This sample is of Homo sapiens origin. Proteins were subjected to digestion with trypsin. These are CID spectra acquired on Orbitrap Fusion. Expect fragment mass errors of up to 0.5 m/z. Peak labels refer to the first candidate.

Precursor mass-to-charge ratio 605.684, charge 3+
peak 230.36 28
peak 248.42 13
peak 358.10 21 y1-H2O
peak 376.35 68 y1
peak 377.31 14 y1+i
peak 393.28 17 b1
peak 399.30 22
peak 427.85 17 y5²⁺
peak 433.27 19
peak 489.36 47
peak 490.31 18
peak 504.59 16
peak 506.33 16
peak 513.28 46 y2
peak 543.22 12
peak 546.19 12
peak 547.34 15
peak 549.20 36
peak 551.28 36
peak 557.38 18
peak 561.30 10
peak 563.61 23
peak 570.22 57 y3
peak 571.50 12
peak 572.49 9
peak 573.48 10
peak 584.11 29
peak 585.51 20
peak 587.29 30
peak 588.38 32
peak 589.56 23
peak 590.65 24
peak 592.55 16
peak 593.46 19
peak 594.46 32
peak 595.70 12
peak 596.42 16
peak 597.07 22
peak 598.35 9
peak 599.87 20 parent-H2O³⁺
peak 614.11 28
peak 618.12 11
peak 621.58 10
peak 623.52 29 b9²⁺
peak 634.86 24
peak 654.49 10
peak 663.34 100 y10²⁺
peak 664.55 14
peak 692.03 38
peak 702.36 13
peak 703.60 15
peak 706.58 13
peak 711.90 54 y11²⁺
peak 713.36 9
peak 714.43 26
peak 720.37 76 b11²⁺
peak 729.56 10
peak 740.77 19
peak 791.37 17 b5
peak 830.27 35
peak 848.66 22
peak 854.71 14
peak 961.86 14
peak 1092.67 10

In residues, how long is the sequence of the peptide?
It has 12 residues.

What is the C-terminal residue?
It is lysine (K).

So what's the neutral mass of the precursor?
The calculation (m/z − 1.00728) × 3 returns 1814.030 Da.

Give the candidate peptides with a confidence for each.
(tmt)-YPMAVGLNK(ac)GHK(tmt), 0.99

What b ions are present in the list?
b1, b5, b9 and b11.

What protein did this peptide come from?
Large ribosomal subunit protein eL36 (RPL36, Q9Y3U8), residues 5 to 16.

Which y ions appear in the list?
y1, y2, y3, y5, y10 and y11.

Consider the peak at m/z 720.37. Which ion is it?
Peak m/z 720.37 -> b11²⁺: the first 11 residues (YPMAVGLNKGH), charge 2+.